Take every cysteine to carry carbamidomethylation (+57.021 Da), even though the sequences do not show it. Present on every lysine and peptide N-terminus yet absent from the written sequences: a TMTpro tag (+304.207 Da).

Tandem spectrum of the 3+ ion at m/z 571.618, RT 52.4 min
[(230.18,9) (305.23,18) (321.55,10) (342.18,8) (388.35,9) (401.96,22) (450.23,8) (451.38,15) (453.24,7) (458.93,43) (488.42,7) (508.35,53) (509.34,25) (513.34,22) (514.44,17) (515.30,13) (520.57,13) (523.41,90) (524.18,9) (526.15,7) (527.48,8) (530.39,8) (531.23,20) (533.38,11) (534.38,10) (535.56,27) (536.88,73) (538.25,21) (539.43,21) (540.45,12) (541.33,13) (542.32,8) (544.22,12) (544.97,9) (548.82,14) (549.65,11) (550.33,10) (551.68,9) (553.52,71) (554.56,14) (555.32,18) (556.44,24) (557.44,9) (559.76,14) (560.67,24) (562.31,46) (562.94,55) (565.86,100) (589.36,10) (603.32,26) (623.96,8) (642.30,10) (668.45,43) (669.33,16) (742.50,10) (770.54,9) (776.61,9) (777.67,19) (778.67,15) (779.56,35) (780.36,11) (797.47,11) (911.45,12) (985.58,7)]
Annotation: 451.38 is y1, 508.35 is y2, 668.45 is y3, 797.47 is y4, 911.45 is y5, 513.34 is b2, 642.30 is b3, 401.96 is b4²⁺, 458.93 is b5²⁺, 523.41 is b6²⁺, 603.32 is b7²⁺, 565.86 is prec-H2O³⁺
Possible sequences:
* AHECNECGK (prob. 99%)
PTMs: only the fixed ones
Elemental formula: C57[13C]14H115N17[15N]4O23S2
Monoisotopic mass: 1711.8267 Da
Intensity explained: 34%
Bonds covered: 7 of 8
Source protein: Zinc finger protein 655 (ZNF655, Q8N720)
Species: Homo sapiens
Order not shown by the fragments: A1-H2

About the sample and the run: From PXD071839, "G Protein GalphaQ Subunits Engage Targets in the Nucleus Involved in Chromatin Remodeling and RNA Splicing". The specimen is from Homo sapiens. Experimental condition: strain: HEK293A; material: cells; extract: streptavidin pulldown of biotinylated proteins; multiplexed conditions: Galphaq(Q209L)-TurboID, Galphaq(wild type)-TurboID, TurboID-CaaX control. The protein sample was treated with trypsin for digestion. Fragmentation: CID; instrument: Orbitrap Fusion. Expect fragment mass errors of up to 0.5 m/z.